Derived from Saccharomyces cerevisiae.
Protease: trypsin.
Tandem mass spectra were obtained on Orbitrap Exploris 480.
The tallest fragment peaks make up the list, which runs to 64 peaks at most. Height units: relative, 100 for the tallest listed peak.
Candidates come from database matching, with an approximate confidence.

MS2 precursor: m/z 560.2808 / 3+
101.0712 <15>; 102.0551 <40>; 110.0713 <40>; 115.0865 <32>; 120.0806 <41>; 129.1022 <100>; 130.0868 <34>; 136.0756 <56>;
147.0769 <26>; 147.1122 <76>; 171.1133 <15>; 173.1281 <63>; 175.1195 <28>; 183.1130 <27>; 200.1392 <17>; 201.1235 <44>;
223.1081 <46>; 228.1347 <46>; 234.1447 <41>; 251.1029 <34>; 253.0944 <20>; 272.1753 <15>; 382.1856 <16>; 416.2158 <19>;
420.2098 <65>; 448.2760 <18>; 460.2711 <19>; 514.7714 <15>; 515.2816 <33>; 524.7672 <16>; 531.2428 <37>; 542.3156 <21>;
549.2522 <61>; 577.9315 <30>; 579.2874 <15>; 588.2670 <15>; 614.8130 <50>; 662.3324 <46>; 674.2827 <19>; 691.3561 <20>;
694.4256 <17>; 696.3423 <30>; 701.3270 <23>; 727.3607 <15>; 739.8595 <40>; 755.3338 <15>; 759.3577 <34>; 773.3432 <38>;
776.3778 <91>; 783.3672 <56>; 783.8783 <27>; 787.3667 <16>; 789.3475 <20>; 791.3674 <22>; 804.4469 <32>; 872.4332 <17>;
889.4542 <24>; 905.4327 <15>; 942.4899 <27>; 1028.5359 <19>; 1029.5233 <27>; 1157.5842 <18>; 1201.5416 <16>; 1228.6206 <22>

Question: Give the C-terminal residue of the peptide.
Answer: Lysine, i.e. K.

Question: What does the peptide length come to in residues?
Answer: Peptide length = 15 residues.

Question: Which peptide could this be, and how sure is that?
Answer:
1. LSSYAQ(deam)SHLENTSIK, probability 98%

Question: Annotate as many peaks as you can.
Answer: E immonium = 102.0551 | H immonium = 110.0713 | y1-H2O = 129.1022 | y1-NH3 = 130.0868 | Y immonium = 136.0756 | y1 = 147.1122 | a2 = 173.1281 | b2-H2O = 183.1130 | b2 = 201.1235 | NTSI internal = 416.2158 | y4 = 448.2760 | y9²⁺ = 514.7714 | y10²⁺ = 579.2874 | y11²⁺ = 614.8130 | y6 = 691.3561 | y12²⁺ = 696.3423 | b13-H2O²⁺ = 701.3270 | y13²⁺ = 739.8595 | y14²⁺ = 783.3672 | y7 = 804.4469 | y9 = 1028.5359 | y10 = 1157.5842 | y11 = 1228.6206

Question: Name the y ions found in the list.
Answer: y1, y4, y6, y7, y9, y10, y11, y12, y13 and y14.

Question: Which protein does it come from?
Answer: Rotenone-insensitive NADH-ubiquinone oxidoreductase, mitochondrial (NDI1, P32340), residues 285 to 299.

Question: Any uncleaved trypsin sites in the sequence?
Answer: Zero missed sites.